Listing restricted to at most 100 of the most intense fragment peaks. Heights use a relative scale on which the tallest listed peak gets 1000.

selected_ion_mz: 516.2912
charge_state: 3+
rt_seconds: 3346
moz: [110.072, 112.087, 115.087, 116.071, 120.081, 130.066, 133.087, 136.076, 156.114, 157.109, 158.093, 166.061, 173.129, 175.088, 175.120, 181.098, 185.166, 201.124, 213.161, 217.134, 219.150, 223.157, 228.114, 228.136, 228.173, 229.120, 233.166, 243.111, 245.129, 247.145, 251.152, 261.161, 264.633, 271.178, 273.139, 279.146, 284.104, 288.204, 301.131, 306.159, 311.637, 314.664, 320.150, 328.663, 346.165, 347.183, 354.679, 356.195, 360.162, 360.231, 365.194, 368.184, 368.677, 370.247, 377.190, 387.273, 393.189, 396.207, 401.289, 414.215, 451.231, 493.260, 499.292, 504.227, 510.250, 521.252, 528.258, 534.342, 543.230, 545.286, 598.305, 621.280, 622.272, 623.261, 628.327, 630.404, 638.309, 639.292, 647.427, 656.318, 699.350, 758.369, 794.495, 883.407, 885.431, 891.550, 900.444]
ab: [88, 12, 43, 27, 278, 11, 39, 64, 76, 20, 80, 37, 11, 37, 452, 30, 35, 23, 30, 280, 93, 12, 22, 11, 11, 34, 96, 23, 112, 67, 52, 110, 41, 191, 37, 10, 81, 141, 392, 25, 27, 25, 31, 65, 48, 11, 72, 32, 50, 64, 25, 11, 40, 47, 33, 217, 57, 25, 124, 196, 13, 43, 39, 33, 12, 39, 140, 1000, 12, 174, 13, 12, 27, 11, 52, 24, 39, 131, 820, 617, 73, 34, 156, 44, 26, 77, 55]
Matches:
- YHLNQPFIFVLR [0.99]
Mods: none; Molecular formula: C76H111N19O16; Calculated monoisotopic mass: 1545.8456 Da; Precursor mass error: +4.0 ppm; Explained intensity: 82%; Taxon: Homo sapiens; Stretches of unproven order: Y1-H2
Ion assignments: 110.072 -> imm H, 112.087 -> imm R-NH3, 120.081 -> imm F, 136.076 -> imm Y, 157.109 -> y1-H2O, 158.093 -> y1-NH3, 175.120 -> y1, 185.166 -> VL-CO internal, 213.161 -> VL internal, 217.134 -> PF-CO internal, 219.150 -> FV-CO internal, 223.157 -> HL-CO internal, 228.136 -> LN internal, 233.166 -> FI-CO internal, 243.111 -> NQ internal, 245.129 -> PF internal, 247.145 -> FV internal, 251.152 -> HL internal, 261.161 -> FI internal, 264.633 -> b4++, 271.178 -> y2-NH3, 273.139 -> a2, 288.204 -> y2, 301.131 -> b2, 320.150 -> b5-NH3++, 328.663 -> b5++, 356.195 -> LNQ internal, 360.231 -> IFV internal, 365.194 -> HLN internal, 368.184 -> b6-H2O++, 368.677 -> b6-NH3++, 370.247 -> y3-NH3, 377.190 -> b6++, 387.273 -> y3, 396.207 -> b3-H2O, 414.215 -> b3, 510.250 -> b4-H2O, 528.258 -> b4, 534.342 -> y4, 628.327 -> a5, 630.404 -> y5-NH3, 638.309 -> b5-H2O, 639.292 -> b5-NH3, 647.427 -> y5, 656.318 -> b5, 794.495 -> y6, 883.407 -> b7-NH3, 891.550 -> y7, 900.444 -> b7

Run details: Organism(s): Homo sapiens. Method used for fragmentation: HCD.